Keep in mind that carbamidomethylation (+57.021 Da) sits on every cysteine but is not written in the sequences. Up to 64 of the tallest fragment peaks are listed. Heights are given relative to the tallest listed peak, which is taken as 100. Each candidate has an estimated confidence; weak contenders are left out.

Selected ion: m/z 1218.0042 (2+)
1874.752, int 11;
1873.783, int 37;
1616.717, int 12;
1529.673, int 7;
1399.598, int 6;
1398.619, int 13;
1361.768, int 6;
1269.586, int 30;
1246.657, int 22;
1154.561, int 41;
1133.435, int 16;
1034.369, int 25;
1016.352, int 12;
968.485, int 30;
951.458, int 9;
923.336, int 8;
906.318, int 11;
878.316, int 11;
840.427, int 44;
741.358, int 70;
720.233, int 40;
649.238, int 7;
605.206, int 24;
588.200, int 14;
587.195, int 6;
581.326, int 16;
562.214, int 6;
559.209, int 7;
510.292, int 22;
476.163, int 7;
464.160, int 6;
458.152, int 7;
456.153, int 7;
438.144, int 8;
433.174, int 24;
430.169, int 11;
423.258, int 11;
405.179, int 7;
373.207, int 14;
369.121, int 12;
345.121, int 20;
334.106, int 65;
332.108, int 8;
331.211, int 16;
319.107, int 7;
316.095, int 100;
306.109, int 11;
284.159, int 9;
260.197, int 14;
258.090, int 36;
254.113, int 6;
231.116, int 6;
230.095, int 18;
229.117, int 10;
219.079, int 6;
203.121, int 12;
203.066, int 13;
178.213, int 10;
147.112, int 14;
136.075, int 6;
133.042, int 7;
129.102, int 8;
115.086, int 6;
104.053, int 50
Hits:
1. DSMVEPCSMEDWQVCASYLK, probability 0.99
Modifications: only the fixed ones; Formula: C102H155N25O36S4; Monoisotopic mass: 2433.9949 Da; Mass error: -0.4 ppm; Share of listed intensity explained: 77%; Measured neutral mass: 2433.994 Da
Marked peaks:
1874.752, int 11 = n/a;
1873.783, int 37 = y15;
1616.717, int 12 = y13;
1529.673, int 7 = y12;
1399.598, int 6 = n/a;
1398.619, int 13 = y11;
1361.768, int 6 = n/a;
1269.586, int 30 = y10;
1246.657, int 22 = n/a;
1154.561, int 41 = y9;
1133.435, int 16 = n/a;
1034.369, int 25 = n/a;
1016.352, int 12 = n/a;
968.485, int 30 = y8;
951.458, int 9 = y8-NH3;
923.336, int 8 = n/a;
906.318, int 11 = n/a;
878.316, int 11 = n/a;
840.427, int 44 = y7;
741.358, int 70 = y6;
720.233, int 40 = internal-PCSMED;
649.238, int 7 = n/a;
605.206, int 24 = internal-PCSME;
588.200, int 14 = n/a;
587.195, int 6 = n/a;
581.326, int 16 = y5;
562.214, int 6 = b5;
559.209, int 7 = internal-EDWQ;
510.292, int 22 = y4;
476.163, int 7 = internal-PCSM;
464.160, int 6 = n/a;
458.152, int 7 = n/a;
456.153, int 7 = n/a;
438.144, int 8 = n/a;
433.174, int 24 = b4;
430.169, int 11 = internal-DWQ;
423.258, int 11 = y3;
405.179, int 7 = a4;
373.207, int 14 = n/a;
369.121, int 12 = n/a;
345.121, int 20 = internal-PCS;
334.106, int 65 = b3;
332.108, int 8 = n/a;
331.211, int 16 = n/a;
319.107, int 7 = internal-CAS;
316.095, int 100 = b3-H2O;
306.109, int 11 = a3;
284.159, int 9 = n/a;
260.197, int 14 = y2;
258.090, int 36 = internal-PC;
254.113, int 6 = n/a;
231.116, int 6 = internal-MV;
230.095, int 18 = internal-PC-CO;
229.117, int 10 = internal-VE;
219.079, int 6 = internal-SM;
203.121, int 12 = internal-MV-CO;
203.066, int 13 = b2;
178.213, int 10 = n/a;
147.112, int 14 = y1;
136.075, int 6 = immonium Y;
133.042, int 7 = immonium C(cam);
129.102, int 8 = y1-H2O;
115.086, int 6 = n/a;
104.053, int 50 = immonium M

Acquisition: Experimental condition: material: cells. The digesting enzyme was trypsin. Note that the instrument was Orbitrap Fusion Lumos.